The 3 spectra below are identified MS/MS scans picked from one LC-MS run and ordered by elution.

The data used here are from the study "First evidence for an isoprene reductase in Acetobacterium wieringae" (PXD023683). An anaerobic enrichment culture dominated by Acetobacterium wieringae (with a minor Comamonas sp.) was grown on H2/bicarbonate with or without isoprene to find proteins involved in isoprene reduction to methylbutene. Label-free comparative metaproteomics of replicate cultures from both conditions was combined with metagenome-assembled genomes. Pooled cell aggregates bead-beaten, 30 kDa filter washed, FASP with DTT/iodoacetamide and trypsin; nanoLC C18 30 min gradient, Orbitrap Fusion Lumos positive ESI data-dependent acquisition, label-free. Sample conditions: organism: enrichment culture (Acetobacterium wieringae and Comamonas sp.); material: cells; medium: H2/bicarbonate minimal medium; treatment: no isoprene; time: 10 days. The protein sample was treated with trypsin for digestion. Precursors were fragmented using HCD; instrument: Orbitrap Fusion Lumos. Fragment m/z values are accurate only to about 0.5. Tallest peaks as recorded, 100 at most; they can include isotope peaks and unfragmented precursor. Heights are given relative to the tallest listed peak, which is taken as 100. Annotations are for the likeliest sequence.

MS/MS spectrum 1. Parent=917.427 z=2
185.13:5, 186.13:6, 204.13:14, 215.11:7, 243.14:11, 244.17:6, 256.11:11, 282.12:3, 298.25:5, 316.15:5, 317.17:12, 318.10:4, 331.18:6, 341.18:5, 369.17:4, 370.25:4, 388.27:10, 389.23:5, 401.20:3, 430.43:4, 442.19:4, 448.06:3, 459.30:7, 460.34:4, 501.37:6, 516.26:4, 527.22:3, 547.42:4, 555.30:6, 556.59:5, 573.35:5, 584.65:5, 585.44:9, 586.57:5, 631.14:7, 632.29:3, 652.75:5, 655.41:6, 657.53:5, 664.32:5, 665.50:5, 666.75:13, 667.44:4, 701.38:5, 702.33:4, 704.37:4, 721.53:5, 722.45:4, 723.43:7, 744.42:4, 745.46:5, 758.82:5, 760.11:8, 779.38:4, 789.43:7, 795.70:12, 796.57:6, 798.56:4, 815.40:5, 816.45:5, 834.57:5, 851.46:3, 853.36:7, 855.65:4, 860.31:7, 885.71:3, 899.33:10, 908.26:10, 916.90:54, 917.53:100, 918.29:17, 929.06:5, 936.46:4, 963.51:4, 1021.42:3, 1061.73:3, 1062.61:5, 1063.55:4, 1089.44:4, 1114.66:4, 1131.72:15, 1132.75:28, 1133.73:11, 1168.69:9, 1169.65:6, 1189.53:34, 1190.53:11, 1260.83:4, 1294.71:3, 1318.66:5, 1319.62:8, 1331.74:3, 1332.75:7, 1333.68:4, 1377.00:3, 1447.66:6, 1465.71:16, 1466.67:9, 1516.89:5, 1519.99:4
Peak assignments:
ion	m/z
y6	789.43
y8 +MT	1021.42
y10 +PA	1189.53
y11 +E	1318.66
y12 +F	1465.71
b2 +SP	185.13
b3 +A	256.11
b4 +I	369.17
b5 +F	516.26
y12-H2O	1447.66
a4	341.18
y10 isotope	1190.53
y12 isotope	1466.67
Proposed peptide: SPAIFEPAMTPEEQMR [98%]

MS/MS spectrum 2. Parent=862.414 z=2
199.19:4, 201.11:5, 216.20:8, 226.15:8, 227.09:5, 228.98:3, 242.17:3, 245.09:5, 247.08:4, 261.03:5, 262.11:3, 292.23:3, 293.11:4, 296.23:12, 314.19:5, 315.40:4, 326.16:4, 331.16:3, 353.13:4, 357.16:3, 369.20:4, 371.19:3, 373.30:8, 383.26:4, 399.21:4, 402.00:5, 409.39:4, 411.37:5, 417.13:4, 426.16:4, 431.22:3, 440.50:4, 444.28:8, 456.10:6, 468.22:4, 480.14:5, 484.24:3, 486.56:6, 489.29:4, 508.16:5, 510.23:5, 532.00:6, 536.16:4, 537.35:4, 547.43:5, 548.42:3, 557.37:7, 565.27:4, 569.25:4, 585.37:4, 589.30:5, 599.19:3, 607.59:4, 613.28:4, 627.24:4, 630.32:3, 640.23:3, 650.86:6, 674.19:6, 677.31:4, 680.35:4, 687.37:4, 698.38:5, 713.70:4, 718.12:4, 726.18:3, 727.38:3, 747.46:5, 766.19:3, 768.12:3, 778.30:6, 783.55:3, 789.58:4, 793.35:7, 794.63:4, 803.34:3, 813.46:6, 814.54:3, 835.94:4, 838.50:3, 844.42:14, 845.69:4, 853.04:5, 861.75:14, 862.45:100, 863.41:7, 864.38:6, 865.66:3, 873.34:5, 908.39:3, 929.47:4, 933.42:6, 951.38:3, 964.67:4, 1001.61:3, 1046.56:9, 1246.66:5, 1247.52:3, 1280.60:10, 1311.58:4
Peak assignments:
ion	m/z
y3 +SQP	331.16
y4 +I	444.28
y10	1046.56
b2 +LM	245.09
b3 +Q	373.30
b4 +Y	536.16
b7 +AAD	793.35
b9 +GT	951.38
b12 +ITD	1280.60
y2-H2O	226.15
b5-H2O	589.30
b9-H2O	933.42
Proposed peptide: LMQYAADGTITDISQP [90%]

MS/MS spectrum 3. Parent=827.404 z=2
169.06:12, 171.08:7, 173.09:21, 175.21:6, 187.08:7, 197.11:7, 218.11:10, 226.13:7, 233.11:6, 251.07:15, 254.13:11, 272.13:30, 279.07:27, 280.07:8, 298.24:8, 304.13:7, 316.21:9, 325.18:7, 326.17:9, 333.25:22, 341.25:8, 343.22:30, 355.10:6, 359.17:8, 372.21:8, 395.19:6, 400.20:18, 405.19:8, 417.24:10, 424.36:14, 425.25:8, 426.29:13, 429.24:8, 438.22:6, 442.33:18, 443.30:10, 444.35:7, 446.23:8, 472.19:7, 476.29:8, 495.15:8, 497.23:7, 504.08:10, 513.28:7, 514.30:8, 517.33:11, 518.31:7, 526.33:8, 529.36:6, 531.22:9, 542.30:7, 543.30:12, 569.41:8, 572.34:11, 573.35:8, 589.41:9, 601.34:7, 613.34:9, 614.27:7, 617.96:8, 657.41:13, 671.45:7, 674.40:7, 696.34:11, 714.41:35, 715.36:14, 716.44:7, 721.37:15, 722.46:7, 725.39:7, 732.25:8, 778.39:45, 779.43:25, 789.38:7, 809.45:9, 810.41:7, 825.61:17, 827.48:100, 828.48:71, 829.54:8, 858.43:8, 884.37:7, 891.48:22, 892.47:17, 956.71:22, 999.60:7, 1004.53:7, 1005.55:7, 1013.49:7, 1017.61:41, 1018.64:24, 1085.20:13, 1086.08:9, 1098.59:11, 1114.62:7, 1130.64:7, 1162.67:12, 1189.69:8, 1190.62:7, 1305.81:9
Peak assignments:
ion	m/z
y4	476.29
y5 +I	589.41
y9	1017.61
y11 +GD	1189.69
b2 +YD	279.07
y5-NH3	572.34
y9-H2O	999.60
y10-H2O	1114.62
b5-H2O	504.08
a2	251.07
y9 isotope	1018.64
y11 isotope	1190.62
Proposed peptide: YDADGDPAFLIESLK [90%]